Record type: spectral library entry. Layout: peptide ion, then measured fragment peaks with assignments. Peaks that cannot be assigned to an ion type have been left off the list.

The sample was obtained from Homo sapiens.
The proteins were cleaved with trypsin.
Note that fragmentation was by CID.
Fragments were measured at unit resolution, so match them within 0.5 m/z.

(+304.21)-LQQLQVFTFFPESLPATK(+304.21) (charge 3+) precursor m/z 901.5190
451.32 72 y1
552.39 38 y2
623.36 66 y3
647.40 37 y9++
696.42 242 b9-H2O++
705.50 45 b9++
720.50 999 y4
721.43 333 y4 isotope
778.90 129 b10++
787.44 29 b4
833.57 51 y5
983.04 163 b14-H2O++
992.18 31 b14++
1014.72 37 b6
1126.62 31 b17++
1146.74 129 y8
1147.73 70 y8 isotope
1161.78 56 b7
1262.70 28 b8
1293.69 28 y9
1409.90 101 b9
1556.89 187 b10
1557.85 166 b10 isotope
Estimated probability: 0.99

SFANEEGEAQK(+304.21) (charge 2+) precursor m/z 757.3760
451.36 949 y1
452.32 67 y1 isotope
531.27 52 b5-H2O
532.25 90 b5-NH3
549.28 117 b5
561.36 67 y2-H2O
562.40 182 y2-NH3
563.34 54 y2-NH3 isotope
579.42 802 y2
580.36 86 y2 isotope
604.96 153 y8++
633.34 58 y3-NH3
640.32 209 y9++
650.44 999 y3
651.35 133 y3 isotope
660.31 89 b6-H2O
661.25 157 b6-NH3
678.29 114 b6
717.40 46 b7-H2O
718.27 78 b7-NH3
735.37 55 b7
748.44 259 p-H2O++
779.48 154 y4
819.45 51 y5-NH3
836.53 752 y5
837.50 128 y5 isotope
846.38 161 b8-H2O
847.31 189 b8-NH3
848.34 46 b8-NH3 isotope
864.40 162 b8
917.39 156 b9-H2O
918.38 173 b9-NH3
919.40 48 b9-NH3 isotope
935.42 255 b9
936.39 48 b9 isotope
947.52 48 y6-H2O
965.60 418 y6
966.56 91 y6 isotope
1045.44 85 b10-H2O
1046.48 145 b10-NH3
1063.47 367 b10
1064.42 115 b10 isotope
1094.65 107 y7
Estimated probability: 0.99

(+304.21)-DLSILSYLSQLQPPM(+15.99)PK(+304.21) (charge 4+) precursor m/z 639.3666
396.75 60 y4++
445.26 999 y5++
451.35 110 y1
509.30 159 y6++
548.32 171 y2
565.84 263 y7++
605.35 287 b8++
630.36 159 y8++
649.35 88 b9++
673.35 134 y9++
712.90 82 b10++
729.93 64 y10++
733.45 78 b4
769.46 452 b11++
833.44 80 b12++
846.56 70 b5
889.52 81 y5
915.58 66 b6-H2O
Estimated probability: 0.99